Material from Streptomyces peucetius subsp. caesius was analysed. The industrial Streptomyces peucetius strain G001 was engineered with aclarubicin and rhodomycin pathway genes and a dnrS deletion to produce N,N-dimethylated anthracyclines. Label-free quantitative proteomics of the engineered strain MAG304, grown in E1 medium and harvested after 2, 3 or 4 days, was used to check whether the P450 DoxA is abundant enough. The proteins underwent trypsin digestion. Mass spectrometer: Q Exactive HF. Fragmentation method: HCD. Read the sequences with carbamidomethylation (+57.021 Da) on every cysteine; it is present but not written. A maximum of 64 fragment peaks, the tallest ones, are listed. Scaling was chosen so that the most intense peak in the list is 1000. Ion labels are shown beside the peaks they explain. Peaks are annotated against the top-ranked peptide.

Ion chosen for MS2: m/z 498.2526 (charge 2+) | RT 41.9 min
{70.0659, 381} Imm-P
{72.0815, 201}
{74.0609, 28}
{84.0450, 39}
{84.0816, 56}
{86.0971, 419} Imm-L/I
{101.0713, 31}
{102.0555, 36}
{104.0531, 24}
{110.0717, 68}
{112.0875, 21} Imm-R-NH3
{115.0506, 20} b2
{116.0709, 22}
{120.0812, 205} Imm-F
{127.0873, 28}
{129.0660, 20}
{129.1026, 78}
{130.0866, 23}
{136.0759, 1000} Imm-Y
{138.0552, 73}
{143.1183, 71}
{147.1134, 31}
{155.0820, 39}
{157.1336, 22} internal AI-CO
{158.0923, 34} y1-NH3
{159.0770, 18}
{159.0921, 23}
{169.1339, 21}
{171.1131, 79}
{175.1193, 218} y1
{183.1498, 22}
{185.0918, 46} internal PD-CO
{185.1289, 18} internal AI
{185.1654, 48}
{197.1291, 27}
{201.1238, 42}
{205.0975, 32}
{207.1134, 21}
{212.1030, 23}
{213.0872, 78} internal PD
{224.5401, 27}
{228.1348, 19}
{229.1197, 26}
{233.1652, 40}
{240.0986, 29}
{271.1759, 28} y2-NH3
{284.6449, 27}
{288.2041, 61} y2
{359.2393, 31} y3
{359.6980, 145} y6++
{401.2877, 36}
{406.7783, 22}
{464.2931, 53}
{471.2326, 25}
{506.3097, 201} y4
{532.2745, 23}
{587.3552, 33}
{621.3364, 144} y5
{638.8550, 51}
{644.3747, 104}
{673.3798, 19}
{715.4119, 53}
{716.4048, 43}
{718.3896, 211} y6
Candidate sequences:
  GGYPDFAIR (prob. 99%)
Chemical formula: C46H66N12O13
Precursor error: +3.4 ppm
Bonds covered: 7 of 8
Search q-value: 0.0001
From protein: acylphosphatase (OGH68_26455, A0ABY6ICB8)
Species: Streptomyces peucetius
Measured neutral mass: 994.491 Da
Residues the ladder does not order: none
Looks chimeric with: VAVAGASGYAGGEILR [z=3] - b2 171.1131, y3 401.2877, y5 587.3552, y6 644.3747, y7 715.4119